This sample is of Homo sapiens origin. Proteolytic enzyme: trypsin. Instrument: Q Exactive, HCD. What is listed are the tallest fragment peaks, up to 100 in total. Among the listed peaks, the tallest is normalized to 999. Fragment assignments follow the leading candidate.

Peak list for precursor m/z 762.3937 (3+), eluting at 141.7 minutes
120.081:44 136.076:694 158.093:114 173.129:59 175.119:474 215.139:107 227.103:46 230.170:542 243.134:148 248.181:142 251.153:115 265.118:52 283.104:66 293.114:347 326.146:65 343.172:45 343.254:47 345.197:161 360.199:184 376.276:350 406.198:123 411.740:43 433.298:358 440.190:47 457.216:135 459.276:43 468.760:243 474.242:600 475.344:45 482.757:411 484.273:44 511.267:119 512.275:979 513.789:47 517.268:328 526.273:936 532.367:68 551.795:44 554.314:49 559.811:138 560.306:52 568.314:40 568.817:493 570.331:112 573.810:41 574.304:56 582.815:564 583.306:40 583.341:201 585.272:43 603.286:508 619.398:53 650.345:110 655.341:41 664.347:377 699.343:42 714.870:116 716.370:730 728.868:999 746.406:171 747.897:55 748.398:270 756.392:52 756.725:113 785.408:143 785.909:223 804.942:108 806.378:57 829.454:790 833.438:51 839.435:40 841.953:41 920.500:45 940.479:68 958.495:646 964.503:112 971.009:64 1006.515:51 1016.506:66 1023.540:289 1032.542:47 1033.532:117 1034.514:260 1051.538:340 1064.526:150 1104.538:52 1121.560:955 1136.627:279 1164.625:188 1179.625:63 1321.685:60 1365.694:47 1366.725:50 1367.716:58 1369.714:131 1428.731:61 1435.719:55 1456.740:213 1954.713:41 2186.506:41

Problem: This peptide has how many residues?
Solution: The peptide is 17 residues long.

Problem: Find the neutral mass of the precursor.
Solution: 2284.159 Da, i.e. (m/z − 1.00728) × 3.

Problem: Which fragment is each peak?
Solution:
- y1, 175.119
- y3, 360.199
- y4, 474.242
- y5, 603.286
- y6, 716.370
- y7, 829.454
- y8, 958.495
- y9, 1121.560
- y11, 1321.685
- y12, 1435.719
- b1, 345.197
- b2(2+), 251.153
- b6, 964.503
- b6(2+), 482.757
- b7, 1051.538
- b7(2+), 526.273
- b8, 1164.625
- b8(2+), 582.815
- b9(2+), 664.347
- b10, 1456.740
- b10(2+), 728.868
- b11(2+), 785.408
- b12(2+), 841.953
- y1-17, 158.093
- y3-17, 343.172
- y4-17, 457.216
- y5-18, 585.272
- y6-17, 699.343
- y8-18, 940.479
- y9-17, 1104.538
- b2-17, 484.273
- b3-17, 583.341
- b4-17, 746.406
- b5-17, 833.438
- b7-18, 1033.532
- b7-17, 1034.514
- b7-18(2+), 517.268
- b8-18(2+), 573.810
- b8-17(2+), 574.304
- b9-18(2+), 655.341
- a7, 1023.540
- a8, 1136.627
- a10, 1428.731
- parent-18(3+), 756.392
- parent-17(3+), 756.725
- int. EL-28, 215.139
- int. EL, 243.134
- int. YE-28, 265.118
- int. YE, 293.114
- int. IYE, 406.198
- imm Y, 136.076
- cleaved tag, 230.170
- b11(2+)+i, 785.909

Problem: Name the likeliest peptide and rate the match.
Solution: (+229.16)-DRVYSNSIYELLENGQR
Estimated confidence: confident

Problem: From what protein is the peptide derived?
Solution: Stimulator of interferon genes protein (STING1, Q86WV6), residues 237 to 253.

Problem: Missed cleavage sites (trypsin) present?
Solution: Cleavage was missed after R2, for a total of 1.

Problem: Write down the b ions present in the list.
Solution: b1, b2, b6, b7, b8, b9, b10, b11 and b12.